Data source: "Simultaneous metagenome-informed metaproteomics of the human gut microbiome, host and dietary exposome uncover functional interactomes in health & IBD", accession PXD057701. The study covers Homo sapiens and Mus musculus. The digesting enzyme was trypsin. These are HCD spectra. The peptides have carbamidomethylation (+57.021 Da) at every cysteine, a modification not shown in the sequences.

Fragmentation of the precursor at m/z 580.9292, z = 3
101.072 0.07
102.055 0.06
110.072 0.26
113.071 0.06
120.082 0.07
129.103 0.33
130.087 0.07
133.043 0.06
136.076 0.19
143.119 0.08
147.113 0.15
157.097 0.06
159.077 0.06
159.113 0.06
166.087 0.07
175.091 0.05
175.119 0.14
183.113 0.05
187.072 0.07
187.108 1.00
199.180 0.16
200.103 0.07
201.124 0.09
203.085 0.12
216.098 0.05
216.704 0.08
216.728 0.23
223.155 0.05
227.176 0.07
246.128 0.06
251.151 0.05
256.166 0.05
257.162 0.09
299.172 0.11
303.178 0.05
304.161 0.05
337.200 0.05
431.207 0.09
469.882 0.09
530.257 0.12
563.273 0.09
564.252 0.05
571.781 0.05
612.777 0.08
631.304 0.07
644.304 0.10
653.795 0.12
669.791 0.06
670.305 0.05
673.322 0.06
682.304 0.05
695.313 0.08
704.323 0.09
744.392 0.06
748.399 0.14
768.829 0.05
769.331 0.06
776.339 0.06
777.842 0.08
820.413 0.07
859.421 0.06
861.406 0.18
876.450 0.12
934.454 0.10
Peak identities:
102.055 → immonium E
110.072 → immonium H
133.043 → immonium C(cam)
183.113 → b(2)-NH3
187.108 → y(2)
337.200 → b(3)
653.795 → b(11) 2+
695.313 → b(12)-H2O 2+
704.323 → b(12) 2+
768.829 → b(13)-H2O 2+
769.331 → b(13)-NH3 2+
777.842 → b(13) 2+
Suggested sequence: KAHCLSEVEHDTM[Oxidation]PA [65%]